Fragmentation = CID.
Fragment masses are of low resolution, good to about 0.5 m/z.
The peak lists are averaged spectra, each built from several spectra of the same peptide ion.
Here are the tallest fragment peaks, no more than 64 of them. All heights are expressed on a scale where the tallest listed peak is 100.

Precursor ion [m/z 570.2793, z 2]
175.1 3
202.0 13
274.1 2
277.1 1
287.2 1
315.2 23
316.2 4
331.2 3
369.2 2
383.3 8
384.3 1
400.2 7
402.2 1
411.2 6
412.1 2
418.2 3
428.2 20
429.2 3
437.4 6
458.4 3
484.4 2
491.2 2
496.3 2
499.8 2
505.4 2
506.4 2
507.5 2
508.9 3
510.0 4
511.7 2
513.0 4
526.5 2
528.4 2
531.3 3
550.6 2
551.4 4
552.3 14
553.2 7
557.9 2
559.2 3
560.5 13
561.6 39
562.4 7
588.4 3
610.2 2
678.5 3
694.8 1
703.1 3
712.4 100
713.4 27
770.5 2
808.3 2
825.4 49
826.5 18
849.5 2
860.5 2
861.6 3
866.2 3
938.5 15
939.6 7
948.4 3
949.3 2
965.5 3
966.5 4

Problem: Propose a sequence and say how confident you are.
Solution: SNLIC(cam)DYVR 99%

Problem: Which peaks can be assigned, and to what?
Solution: 175.1 (y1 +R) | 437.4 (y3 +YV) | 552.3 (y4 +D) | 712.4 (y5 +C(cam)) | 825.4 (y6 +I) | 938.5 (y7 +L) | 202.0 (b2 +SN) | 315.2 (b3 +L) | 428.2 (b4 +I) | 588.4 (b5 +C(cam)) | 965.5 (b8 +DYV) | 808.3 (y6-NH3) | 411.2 (b4-NH3) | 948.4 (b8-NH3) | 287.2 (a3) | 400.2 (a4) | 561.6 (parent-H2O^2+) | 412.1 (b4-NH3 iso1) | 429.2 (b4 iso1) | 713.4 (y5 iso1) | 826.5 (y6 iso1) | 939.6 (y7 iso1) | 949.3 (b8-NH3 iso1)